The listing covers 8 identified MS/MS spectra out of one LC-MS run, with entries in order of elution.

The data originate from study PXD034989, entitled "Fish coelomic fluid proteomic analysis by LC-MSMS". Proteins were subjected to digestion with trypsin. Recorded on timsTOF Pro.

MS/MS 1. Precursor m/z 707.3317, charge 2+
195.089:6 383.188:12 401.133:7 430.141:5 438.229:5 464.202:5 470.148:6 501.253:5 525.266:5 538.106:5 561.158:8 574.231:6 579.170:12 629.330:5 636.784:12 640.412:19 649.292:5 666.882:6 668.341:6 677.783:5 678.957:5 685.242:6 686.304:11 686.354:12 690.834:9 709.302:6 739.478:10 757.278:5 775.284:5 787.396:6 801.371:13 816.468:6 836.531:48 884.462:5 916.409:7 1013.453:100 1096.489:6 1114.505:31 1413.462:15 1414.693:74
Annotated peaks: [(686.35, "y6"), (801.37, "y7 +D"), (916.41, "y8 +D"), (1013.45, "y9 +P"), (1114.51, "y10 +T"), (668.34, "y6-H2O"), (1096.49, "y10-H2O"), (383.19, "b4-H2O")]
Best match: EGITPDDYAGTFK (confidence 90%)
Modifications: none; Chemical formula: C63H92N14O23; Calculated monoisotopic mass: 1412.6460 Da; Precursor mass error: +2.0 ppm; Explained intensity: 36%

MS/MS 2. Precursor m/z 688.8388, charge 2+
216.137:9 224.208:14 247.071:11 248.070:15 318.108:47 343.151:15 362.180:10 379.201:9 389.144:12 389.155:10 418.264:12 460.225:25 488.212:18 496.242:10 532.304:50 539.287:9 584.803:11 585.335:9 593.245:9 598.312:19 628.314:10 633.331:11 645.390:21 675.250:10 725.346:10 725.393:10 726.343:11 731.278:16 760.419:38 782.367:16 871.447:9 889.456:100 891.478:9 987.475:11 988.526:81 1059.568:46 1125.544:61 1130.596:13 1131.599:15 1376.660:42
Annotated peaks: [(418.26, "y4"), (532.30, "y5 +N"), (645.39, "y6 +L"), (760.42, "y7 +D"), (889.46, "y8 +E"), (988.53, "y9 +V"), (1059.57, "y10 +A"), (1130.60, "y11 +A"), (247.07, "b2 +MD"), (318.11, "b3 +A"), (389.14, "b4 +A"), (488.21, "b5 +V"), (871.45, "y8-H2O"), (1376.66, "precursor"), (1131.60, "y11 isotope")]
Best match: MDAAVEDLNASLK (confidence 99%)
Modifications: none; Chemical formula: C57H97N15O22S; Calculated monoisotopic mass: 1375.6653 Da; Precursor mass error: -1.7 ppm; Explained intensity: 59%

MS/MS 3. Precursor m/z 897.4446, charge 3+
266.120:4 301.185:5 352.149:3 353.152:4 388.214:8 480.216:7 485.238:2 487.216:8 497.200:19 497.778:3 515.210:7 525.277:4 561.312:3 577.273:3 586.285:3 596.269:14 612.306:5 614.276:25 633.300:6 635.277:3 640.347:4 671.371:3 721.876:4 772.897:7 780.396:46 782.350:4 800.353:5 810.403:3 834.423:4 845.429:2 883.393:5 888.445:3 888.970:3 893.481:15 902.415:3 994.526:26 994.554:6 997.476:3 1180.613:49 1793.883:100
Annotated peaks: [(301.19, "y3 +PGK"), (388.21, "y4 +S"), (525.28, "y5 +H"), (612.31, "y6 +S"), (780.40, "y8 +PA"), (893.48, "y9 +L"), (994.53, "y10 +T"), (497.78, "y10²⁺"), (1180.61, "y11 +W"), (640.35, "y12²⁺ +V"), (721.88, "y13²⁺ +Y"), (480.22, "internal PASHS"), (577.27, "internal PASHSP")]
Best match: ADDSVAPEKSFTYVWTLPASHSPGK (confidence 90%)
Modifications: none; Chemical formula: C122H180N30O39; Calculated monoisotopic mass: 2689.3024 Da; Precursor mass error: +3.6 ppm; Explained intensity: 41%

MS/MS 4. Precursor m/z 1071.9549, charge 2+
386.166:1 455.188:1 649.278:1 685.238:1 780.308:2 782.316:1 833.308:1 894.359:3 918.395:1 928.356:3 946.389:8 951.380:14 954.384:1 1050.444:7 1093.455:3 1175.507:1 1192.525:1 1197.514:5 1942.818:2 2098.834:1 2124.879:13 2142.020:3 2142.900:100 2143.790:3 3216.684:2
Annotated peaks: [(649.28, "y6"), (780.31, "y7 +M"), (894.36, "y8 +N"), (951.38, "y9 +G"), (1050.44, "y10 +V"), (1197.51, "y11 +F"), (1942.82, "y18"), (386.17, "b4"), (833.31, "b8"), (946.39, "b9 +I"), (1093.46, "b10 +F"), (1192.53, "b11 +V"), (455.19, "b5-H2O"), (685.24, "b7-NH3"), (1175.51, "b11-NH3"), (918.40, "a9"), (2142.90, "precursor")]
Best match: AEGQSNDMIFVGNMDNDGTK (confidence 90%)
Modifications: none; Chemical formula: C86H135N25O35S2; Calculated monoisotopic mass: 2141.8994 Da; Precursor mass error: -1.9 ppm; Explained intensity: 85%

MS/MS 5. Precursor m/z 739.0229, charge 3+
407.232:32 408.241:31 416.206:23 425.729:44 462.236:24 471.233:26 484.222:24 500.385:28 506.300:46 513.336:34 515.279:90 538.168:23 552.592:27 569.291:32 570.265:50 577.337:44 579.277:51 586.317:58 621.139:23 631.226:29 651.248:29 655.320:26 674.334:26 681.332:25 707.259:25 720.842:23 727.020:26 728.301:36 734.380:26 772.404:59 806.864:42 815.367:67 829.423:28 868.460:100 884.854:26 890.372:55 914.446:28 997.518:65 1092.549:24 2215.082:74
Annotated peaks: [(407.23, "y3 +IM(ox)K"), (506.30, "y4 +V"), (577.34, "y5 +A"), (868.46, "y7 +QY"), (815.37, "y13²⁺"), (416.21, "b4"), (515.28, "b5 +V"), (586.32, "b6 +A"), (772.40, "b7 +W"), (829.42, "b8 +G"), (513.34, "y5-CH4SO"), (1092.55, "y9-CH4SO"), (570.27, "y9-NH3²⁺"), (806.86, "y13-NH3²⁺"), (569.29, "b6-NH3"), (462.24, "internal QYAV"), (471.23, "internal NVAW")]
Best match: VTTNVAWGTEC(cam)QQYAVIM(ox)K (confidence 99%)
Modifications: carbamidomethylation on C11 and oxidation on M18; Chemical formula: C96H151N25O31S2; Calculated monoisotopic mass: 2214.0449 Da; Precursor mass error: +0.9 ppm; Explained intensity: 50%

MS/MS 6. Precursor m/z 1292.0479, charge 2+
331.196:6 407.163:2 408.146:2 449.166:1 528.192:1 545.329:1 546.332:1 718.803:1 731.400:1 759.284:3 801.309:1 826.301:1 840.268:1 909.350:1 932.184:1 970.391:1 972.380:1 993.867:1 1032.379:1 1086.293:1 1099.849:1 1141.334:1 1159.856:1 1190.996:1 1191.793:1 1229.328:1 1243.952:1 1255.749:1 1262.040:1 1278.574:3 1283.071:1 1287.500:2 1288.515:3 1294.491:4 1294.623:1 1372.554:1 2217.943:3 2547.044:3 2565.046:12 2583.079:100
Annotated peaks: [(331.20, "y3 +SPK"), (545.33, "y5 +TI"), (731.40, "y6 +W"), (1278.57, "y11"), (2217.94, "y20"), (1191.00, "y21²⁺ +Y"), (759.28, "b6"), (1032.38, "b9 +GTD"), (449.17, "b4-H2O"), (1287.50, "b12-H2O"), (2583.08, "precursor")]
Best match: DSYTYEGTDSSVC(cam)QSGDWTISPK (confidence 90%)
Modifications: carbamidomethylation on C13; Chemical formula: C109H159N27O44S; Calculated monoisotopic mass: 2582.0755 Da; Precursor mass error: +2.2 ppm; Explained intensity: 69%

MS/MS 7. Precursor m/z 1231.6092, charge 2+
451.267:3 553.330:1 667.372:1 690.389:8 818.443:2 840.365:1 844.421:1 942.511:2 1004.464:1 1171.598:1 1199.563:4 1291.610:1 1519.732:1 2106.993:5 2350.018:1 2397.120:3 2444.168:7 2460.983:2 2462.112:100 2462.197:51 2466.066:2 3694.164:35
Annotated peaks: [(451.27, "y3 +LYR"), (690.39, "y6 +PAA"), (818.44, "y7 +Q"), (1291.61, "y11"), (1519.73, "y13 +DI"), (1004.46, "y17²⁺"), (2106.99, "y18 +V"), (844.42, "b7"), (1171.60, "b10 +VDI"), (2462.20, "precursor")]
Best match: ELIVNQM(ox)VDIANC(cam)QQPAALYR (confidence 90%)
Modifications: oxidation on M7 and carbamidomethylation on C13; Chemical formula: C105H172N30O34S2; Calculated monoisotopic mass: 2461.2094 Da; Precursor mass error: -2.2 ppm; Explained intensity: 32%

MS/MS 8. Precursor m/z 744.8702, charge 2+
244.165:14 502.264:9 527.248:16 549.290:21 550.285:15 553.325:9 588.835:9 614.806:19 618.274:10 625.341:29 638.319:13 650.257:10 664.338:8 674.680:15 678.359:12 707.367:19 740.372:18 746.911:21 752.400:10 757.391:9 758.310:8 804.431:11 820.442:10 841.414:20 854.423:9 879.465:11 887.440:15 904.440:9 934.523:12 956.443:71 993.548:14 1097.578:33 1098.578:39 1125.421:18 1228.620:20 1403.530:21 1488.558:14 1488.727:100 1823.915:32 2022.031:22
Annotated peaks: [(244.17, "y2 +PK"), (625.34, "y5 +PFH"), (740.37, "y6 +D"), (887.44, "y7 +F"), (1097.58, "y9 +PI"), (549.29, "y9²⁺"), (1228.62, "y10 +M"), (614.81, "y10²⁺"), (1488.73, "precursor"), (1098.58, "y9 isotope")]
Best match: YPMPIFDPFHPK (confidence 99%)
Modifications: none; Chemical formula: C74H101N15O16S; Calculated monoisotopic mass: 1487.7271 Da; Precursor mass error: -0.9 ppm; Explained intensity: 40%